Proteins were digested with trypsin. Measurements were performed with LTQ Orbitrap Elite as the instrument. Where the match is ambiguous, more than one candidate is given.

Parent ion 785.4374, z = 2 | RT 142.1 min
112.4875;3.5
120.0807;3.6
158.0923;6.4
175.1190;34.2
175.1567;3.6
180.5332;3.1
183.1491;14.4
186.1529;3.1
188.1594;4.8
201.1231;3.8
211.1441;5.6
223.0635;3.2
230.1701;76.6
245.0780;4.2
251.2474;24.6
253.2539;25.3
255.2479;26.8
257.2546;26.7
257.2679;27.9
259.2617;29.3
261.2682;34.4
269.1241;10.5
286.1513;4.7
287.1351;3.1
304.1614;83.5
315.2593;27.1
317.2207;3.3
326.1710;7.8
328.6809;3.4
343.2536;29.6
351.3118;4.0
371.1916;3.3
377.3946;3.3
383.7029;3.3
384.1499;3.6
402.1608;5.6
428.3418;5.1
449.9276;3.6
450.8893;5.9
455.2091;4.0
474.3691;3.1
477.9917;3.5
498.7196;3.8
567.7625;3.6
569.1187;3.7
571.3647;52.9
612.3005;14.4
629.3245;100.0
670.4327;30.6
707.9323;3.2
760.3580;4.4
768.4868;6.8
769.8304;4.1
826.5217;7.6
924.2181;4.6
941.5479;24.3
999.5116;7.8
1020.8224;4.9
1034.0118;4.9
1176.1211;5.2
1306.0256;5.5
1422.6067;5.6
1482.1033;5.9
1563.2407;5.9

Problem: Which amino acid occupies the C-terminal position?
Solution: Arginine (R).

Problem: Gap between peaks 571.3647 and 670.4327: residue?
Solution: The spacing of 99.0680 matches valine (V), whose residue mass is 99.0684.

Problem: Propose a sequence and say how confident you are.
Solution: [TMT6plex]-IIN[Deamidated]VVGDPIDER (confidence 98%)

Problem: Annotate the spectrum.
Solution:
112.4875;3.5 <unknown>
120.0807;3.6 <unknown>
158.0923;6.4 <y1-NH3+>
175.1190;34.2 <y1+>
175.1567;3.6 <unknown>
180.5332;3.1 <unknown>
183.1491;14.4 <internal-PI-CO>
186.1529;3.1 <unknown>
188.1594;4.8 <unknown>
201.1231;3.8 <unknown>
211.1441;5.6 <internal-PI>
223.0635;3.2 <unknown>
230.1701;76.6 <tag ion>
245.0780;4.2 <internal-DE>
251.2474;24.6 <unknown>
253.2539;25.3 <unknown>
255.2479;26.8 <unknown>
257.2546;26.7 <unknown>
257.2679;27.9 <unknown>
259.2617;29.3 <unknown>
261.2682;34.4 <unknown>
269.1241;10.5 <unknown>
286.1513;4.7 <y2-H2O+>
287.1351;3.1 <y2-NH3+>
304.1614;83.5 <y2+>
315.2593;27.1 <a1+>
317.2207;3.3 <unknown>
326.1710;7.8 <internal-DPI>
328.6809;3.4 <unknown>
343.2536;29.6 <b1+>
351.3118;4.0 <unknown>
371.1916;3.3 <internal-N[Deamidated]VVG>
377.3946;3.3 <unknown>
383.7029;3.3 <unknown>
384.1499;3.6 <unknown>
402.1608;5.6 <y3-NH3+>
428.3418;5.1 <a2+>
449.9276;3.6 <unknown>
450.8893;5.9 <unknown>
455.2091;4.0 <unknown>
474.3691;3.1 <unknown>
477.9917;3.5 <unknown>
498.7196;3.8 <unknown>
567.7625;3.6 <unknown>
569.1187;3.7 <unknown>
571.3647;52.9 <b3+>
612.3005;14.4 <y5-NH3+>
629.3245;100.0 <y5+>
670.4327;30.6 <b4+>
707.9323;3.2 <unknown>
760.3580;4.4 <unknown>
768.4868;6.8 <unknown>
769.8304;4.1 <unknown>
826.5217;7.6 <b6+>
924.2181;4.6 <unknown>
941.5479;24.3 <b7+>
999.5116;7.8 <y9+>
1020.8224;4.9 <unknown>
1034.0118;4.9 <unknown>
1176.1211;5.2 <unknown>
1306.0256;5.5 <unknown>
1422.6067;5.6 <unknown>
1482.1033;5.9 <unknown>
1563.2407;5.9 <unknown>

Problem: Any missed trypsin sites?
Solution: There are none.

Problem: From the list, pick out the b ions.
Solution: b1, b3, b4, b6 and b7.

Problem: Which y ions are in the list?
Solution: y1, y2, y5 and y9.